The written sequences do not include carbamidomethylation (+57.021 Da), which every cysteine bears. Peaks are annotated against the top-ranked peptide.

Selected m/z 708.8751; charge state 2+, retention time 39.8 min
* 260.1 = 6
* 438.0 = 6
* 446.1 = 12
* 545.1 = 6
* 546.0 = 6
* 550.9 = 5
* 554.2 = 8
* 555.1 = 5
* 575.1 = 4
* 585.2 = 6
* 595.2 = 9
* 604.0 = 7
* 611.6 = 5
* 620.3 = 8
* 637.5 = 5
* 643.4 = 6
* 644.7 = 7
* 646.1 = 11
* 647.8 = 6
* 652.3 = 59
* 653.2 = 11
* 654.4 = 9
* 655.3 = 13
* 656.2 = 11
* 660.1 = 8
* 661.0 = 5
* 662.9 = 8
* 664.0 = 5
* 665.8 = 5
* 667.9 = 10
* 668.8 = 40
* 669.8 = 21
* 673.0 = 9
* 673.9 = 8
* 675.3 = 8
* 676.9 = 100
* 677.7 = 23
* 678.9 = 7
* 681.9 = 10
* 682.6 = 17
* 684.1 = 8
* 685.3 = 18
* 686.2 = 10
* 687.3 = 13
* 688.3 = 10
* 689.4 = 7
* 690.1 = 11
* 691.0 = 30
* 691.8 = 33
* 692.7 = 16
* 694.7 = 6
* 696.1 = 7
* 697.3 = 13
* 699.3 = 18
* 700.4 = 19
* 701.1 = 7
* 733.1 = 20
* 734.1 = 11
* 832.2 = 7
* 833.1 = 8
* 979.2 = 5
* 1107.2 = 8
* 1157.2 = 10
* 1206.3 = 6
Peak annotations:
ion	m/z
y2 +LK	260.1
y4 +GE	446.1
y5 +E	575.1
y6 +A	646.1
y7 +S	733.1
y8 +V	832.2
y9 +M(+15.99)	979.2
y10²⁺ +Q	554.2
y11 +V	1206.3
y12²⁺ +P	652.3
b4	438.0
b5 +M(+15.99)	585.2
b6 +V	684.1
b11	1157.2
y7 isotope	734.1
ID: LPVQM(+15.99)VSAEGELK
Chance of being right: 99%
Modifications: oxidation on M5
Chemical formula: C61H105N15O21S
Monoisotopic mass: 1415.7330 Da
Error: +1.9 ppm
Neutral mass: 1415.736 Da

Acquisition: Digested with trypsin. Fragmentation | CID. Low-resolution MS/MS; allow 0.5 m/z on fragment masses.